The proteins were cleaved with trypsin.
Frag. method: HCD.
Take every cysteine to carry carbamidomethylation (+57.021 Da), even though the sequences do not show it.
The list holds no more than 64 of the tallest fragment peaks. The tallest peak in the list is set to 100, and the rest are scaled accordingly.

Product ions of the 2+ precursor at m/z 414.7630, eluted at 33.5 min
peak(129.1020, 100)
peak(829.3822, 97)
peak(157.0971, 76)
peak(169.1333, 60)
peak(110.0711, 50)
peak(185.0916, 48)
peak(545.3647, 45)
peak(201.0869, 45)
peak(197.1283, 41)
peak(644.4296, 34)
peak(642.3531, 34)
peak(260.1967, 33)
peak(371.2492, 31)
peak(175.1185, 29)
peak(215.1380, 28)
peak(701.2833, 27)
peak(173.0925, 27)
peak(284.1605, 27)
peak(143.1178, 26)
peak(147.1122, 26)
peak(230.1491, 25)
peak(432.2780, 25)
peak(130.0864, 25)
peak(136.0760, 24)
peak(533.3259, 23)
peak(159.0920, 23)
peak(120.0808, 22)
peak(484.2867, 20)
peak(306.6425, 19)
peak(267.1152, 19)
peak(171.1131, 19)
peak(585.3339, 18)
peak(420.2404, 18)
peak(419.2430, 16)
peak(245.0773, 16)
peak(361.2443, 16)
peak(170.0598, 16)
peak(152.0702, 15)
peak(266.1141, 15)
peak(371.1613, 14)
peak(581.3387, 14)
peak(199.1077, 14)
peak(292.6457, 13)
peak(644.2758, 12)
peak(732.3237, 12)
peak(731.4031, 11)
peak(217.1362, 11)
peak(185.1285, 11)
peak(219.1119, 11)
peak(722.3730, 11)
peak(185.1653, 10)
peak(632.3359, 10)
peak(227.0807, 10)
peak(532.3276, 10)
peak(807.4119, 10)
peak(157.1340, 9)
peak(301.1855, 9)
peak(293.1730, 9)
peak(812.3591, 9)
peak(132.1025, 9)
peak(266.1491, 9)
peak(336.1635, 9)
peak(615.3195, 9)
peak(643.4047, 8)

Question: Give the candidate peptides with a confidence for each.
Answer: SPVLATKL
Confidence: confident, 99%

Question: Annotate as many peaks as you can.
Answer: 132.1025 is y(1); 157.0971 is a(2); 185.0916 is b(2); 260.1967 is y(2); 266.1491 is b(3)-H2O; 284.1605 is b(3); 301.1855 is int(ATK); 361.2443 is y(3); 371.2492 is y(7)^2; 432.2780 is y(4); 545.3647 is y(5); 644.4296 is y(6)

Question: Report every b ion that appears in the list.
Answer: b2 and b3.

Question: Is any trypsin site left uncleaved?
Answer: 1 in total, after K7.

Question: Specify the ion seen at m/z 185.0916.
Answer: The peak at m/z 185.0916 is assigned to b(2), which represents the first 2 residues (SP), charge 1+.